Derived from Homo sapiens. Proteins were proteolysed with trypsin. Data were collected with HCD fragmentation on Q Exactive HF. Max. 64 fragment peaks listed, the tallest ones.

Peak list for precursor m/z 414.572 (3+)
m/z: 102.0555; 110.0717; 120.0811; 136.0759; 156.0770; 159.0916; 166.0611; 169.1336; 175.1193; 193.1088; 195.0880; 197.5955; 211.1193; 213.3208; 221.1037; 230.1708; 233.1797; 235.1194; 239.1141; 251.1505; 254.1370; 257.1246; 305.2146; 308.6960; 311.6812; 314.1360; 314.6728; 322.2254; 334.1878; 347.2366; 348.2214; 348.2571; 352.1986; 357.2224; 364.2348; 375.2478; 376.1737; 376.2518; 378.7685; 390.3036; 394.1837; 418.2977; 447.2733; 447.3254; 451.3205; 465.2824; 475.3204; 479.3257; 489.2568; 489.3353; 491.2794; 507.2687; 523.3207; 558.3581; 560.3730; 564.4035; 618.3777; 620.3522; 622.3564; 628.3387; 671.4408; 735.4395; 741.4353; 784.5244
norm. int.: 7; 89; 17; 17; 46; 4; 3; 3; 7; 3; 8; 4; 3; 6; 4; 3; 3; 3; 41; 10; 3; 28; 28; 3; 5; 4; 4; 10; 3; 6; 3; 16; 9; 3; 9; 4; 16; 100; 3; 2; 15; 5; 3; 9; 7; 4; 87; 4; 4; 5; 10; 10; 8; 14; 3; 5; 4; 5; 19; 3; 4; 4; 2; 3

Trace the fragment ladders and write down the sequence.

The precursor ion (m/z 414.572, charge 3+) has a neutral mass of 1240.694 Da.

The y ions, taken from the C-terminus, build up from water plus a proton (19.018):
y1 156.0770: +137.0592 = H
y2 257.1246: +101.0476 = T
y3 394.1837: +137.0591 = H
y4 507.2687: +113.0850 = L/I
y5 620.3522: +113.0835 = L/I
Last y ion to MH+: 621.35 = an unassigned stretch

Series: b; read from: N-terminus; start: a proton (1.007):
b1 376.2518: +375.2445 = A with the terminal +304.21
b2 475.3204: +99.0686 = V
b3 622.3564: +147.0360 = M(+15.99)
b4 735.4395: +113.0831 = L/I

Peptide match [TMTpro]-AVM[Oxidation]LLHTH; calc. mass 1240.692 Da. The mass differences alone cannot distinguish L from I.

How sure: confident, 99%
Labelled peaks:
156.0770  y1
257.1246  y2
394.1837  y3
197.5955  y3²⁺
507.2687  y4
254.1370  y4²⁺
620.3522  y5
376.2518  b1
475.3204  b2
622.3564  b3
735.4395  b4
239.1141  y2-H2O
376.1737  y3-H2O
489.2568  y4-H2O
558.3581  b3-CH4SO
671.4408  b4-CH4SO
784.5244  b5-CH4SO
348.2571  a1
447.3254  a2
251.1505  internal LH
334.1878  internal LHT-H2O
352.1986  internal LHT
364.2348  internal LLH
465.2824  internal LLHT
110.0717  imm(H)
305.2146  intact tag